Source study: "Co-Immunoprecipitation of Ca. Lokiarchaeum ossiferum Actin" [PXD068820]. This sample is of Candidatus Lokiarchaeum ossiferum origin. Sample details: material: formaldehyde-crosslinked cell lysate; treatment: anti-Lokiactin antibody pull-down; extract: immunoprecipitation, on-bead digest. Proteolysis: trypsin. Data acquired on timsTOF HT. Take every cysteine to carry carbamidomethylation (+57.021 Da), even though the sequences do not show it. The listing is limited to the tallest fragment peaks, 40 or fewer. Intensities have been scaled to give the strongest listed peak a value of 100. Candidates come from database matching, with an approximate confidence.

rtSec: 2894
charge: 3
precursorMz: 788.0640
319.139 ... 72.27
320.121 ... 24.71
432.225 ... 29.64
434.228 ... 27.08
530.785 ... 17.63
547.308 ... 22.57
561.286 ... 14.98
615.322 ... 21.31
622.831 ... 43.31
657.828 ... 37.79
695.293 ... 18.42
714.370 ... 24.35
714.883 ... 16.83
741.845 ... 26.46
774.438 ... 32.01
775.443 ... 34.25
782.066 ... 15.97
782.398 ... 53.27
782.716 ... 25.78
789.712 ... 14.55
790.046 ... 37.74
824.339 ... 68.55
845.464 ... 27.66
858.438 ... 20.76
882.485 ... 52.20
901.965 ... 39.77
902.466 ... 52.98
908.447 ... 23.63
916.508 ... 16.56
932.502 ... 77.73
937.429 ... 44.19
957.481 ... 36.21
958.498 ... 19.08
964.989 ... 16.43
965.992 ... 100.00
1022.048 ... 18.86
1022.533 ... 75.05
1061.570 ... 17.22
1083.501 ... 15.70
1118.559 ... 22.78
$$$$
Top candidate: NGFIQSLKDDPSQSTNVLGE[Methyl]AK
Posterior probability: 30%
Not ruled out: anything else 70%
Neutral mass: 2361.170 Da
Peaks accounted for: y8+ (845.464), y9+ (932.502), y10++ (530.785), y12++ (622.831), y16++ (858.438), y17++ (901.965), y18++ (965.992), y19++ (1022.533), b3+ (319.139), b4+ (432.225), b10+ (1118.559), y18-NH3++ (957.481), prec-H2O+++ (782.066), prec-NH3+++ (782.398), y17++ isotope (902.466)